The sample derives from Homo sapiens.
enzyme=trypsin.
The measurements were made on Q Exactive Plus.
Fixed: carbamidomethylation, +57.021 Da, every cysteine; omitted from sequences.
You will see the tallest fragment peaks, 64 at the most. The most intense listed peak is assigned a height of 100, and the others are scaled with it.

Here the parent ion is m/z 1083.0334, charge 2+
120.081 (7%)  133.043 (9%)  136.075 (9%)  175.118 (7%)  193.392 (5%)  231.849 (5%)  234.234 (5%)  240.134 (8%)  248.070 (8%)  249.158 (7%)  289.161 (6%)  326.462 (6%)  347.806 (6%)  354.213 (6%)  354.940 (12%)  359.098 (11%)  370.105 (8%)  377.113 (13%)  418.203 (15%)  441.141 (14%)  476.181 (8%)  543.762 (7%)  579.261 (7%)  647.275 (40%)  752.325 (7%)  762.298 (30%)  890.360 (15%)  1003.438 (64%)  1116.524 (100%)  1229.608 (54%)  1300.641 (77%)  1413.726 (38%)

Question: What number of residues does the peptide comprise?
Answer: Number of residues: 18.

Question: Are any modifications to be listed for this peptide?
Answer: The answer is no.

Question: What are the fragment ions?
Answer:
175.118	y(1)
289.161	y(2)
418.203	y(3)
647.275	y(5)
762.298	y(6)
890.360	y(7)
1003.438	y(8)
1116.524	y(9)
1229.608	y(10)
1300.641	y(11)
1413.726	y(12)
752.325	b(6)
249.158	a(2)
248.070	int(CS)
359.098	int(CSE-H2O)
377.113	int(CSE)
476.181	int(CSEV)
133.043	imm C(cam)
136.075	imm Y

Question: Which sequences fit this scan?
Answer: LYCSEVLAILLQDNDENR (confidence 0.99)

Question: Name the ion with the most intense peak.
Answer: m/z 1116.524 is identified as y(9), representing the last 9 residues (LLQDNDENR), charge 1+.

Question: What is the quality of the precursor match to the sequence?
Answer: That is an error of +2.4 ppm, since the calculated m/z is 1083.0308.

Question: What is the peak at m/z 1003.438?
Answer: Ion y(8) is the peak at m/z 1003.438: the last 8 residues (LQDNDENR), charge 1+.

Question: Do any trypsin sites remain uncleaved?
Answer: No missed sites.